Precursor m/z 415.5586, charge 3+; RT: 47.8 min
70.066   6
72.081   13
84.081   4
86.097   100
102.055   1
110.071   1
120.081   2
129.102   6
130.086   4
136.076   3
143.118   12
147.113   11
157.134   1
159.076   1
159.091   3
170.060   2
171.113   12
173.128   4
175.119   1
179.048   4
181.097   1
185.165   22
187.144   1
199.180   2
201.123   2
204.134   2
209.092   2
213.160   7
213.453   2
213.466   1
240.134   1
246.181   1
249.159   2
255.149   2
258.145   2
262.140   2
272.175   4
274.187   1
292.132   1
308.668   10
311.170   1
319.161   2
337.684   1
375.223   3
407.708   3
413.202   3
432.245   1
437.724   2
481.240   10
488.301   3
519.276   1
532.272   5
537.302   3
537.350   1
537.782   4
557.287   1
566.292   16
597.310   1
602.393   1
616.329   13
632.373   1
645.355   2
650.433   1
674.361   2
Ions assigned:
ion	m/z
y1	147.113
y2	246.181
y5	537.302
y6	674.361
y6(2+)	337.684
y8(2+)	437.724
y9(2+)	481.240
y10(2+)	537.782
y11(2+)	566.292
b2	171.113
y1-18	129.102
y1-17	130.086
y11-18(2+)	557.287
a2	143.118
internal SA	159.076
internal LS-28	173.128
internal LS	201.123
internal GLS-18	240.134
internal GLS	258.145
imm(V)	72.081
imm(K-17)	84.081
imm(L/I)	86.097
imm(E)	102.055
imm(H)	110.071
imm(F)	120.081
Candidate peptides:
  LGLSAEHGSFVK (confidence 0.99)
Modified residues: none
Error: -1.7 ppm
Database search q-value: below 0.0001
Source protein: Trehalose-6-phosphate phosphatase (TPS2, Q059G6)
Precursor neutral mass: 1243.654 Da

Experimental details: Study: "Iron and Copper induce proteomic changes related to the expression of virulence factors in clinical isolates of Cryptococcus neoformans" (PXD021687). Species sampled: Cryptococcus neoformans VNI. The proteins had been digested by trypsin. Tandem mass spectra were obtained on Q Exactive HF.